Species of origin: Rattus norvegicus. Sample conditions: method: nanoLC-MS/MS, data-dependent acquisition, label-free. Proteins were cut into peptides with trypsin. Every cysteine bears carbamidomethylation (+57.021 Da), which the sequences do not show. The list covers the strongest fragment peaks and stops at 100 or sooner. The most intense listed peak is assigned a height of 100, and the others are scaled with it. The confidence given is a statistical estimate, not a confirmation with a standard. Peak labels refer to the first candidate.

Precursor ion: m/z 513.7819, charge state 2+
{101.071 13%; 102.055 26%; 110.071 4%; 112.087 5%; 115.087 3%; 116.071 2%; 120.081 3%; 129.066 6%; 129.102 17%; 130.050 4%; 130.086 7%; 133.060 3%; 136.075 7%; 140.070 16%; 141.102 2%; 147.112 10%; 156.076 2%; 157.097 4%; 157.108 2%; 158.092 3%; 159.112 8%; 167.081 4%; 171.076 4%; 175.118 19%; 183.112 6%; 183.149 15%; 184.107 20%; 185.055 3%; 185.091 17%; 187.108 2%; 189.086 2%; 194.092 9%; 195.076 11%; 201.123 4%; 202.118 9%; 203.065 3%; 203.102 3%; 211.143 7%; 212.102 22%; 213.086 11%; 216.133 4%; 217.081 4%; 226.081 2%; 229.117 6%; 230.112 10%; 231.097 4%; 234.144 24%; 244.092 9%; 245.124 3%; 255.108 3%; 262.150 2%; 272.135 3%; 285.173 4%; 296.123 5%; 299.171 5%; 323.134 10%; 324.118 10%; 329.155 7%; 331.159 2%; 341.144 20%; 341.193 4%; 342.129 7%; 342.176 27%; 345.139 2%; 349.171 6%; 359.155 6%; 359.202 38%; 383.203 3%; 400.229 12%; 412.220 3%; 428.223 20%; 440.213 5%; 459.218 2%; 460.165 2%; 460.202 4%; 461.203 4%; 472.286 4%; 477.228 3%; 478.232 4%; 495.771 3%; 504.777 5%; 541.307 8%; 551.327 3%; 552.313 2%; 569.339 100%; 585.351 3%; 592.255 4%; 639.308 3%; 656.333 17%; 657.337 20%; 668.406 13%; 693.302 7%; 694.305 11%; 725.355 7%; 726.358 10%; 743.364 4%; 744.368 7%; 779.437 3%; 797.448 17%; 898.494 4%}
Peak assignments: 175.118 y(1) | 262.150 y(2) | 359.202 y(3) | 472.286 y(4) | 569.339 y(5) | 285.173 y(5)^2 | 668.406 y(6) | 797.448 y(7) | 898.494 y(8) | 230.112 b(2) | 359.155 b(3) | 157.108 y(1)-H2O | 158.092 y(1)-NH3 | 245.124 y(2)-NH3 | 341.193 y(3)-H2O | 342.176 y(3)-NH3 | 551.327 y(5)-H2O | 552.313 y(5)-NH3 | 779.437 y(7)-H2O | 212.102 b(2)-H2O | 213.086 b(2)-NH3 | 341.144 b(3)-H2O | 342.129 b(3)-NH3 | 440.213 b(4)-H2O | 101.071 a(1) | 202.118 a(2) | 331.159 a(3) | 504.777 prec-H2O^2 | 157.097 int. PS-CO | 167.081 int. PS-H2O | 183.149 int. PI-CO | 185.091 int. PS | 201.123 int. EV-CO | 203.102 int. TE-CO | 211.143 int. PI | 229.117 int. EV | 231.097 int. TE | 102.055 immonium E | 112.087 immonium R-NH3
Match: QTEVPIPSR (firm)
Mods: none
Molecular formula: C44H75N13O15
Calculated monoisotopic mass: 1025.5506 Da
Precursor error: -1.3 ppm
Protein match: Meprin A subunit alpha (Mep1a, Q64230)
Location: 604-612
Species: Rattus norvegicus
Neutral mass: 1025.549 Da
Residues whose order the peaks leave open: none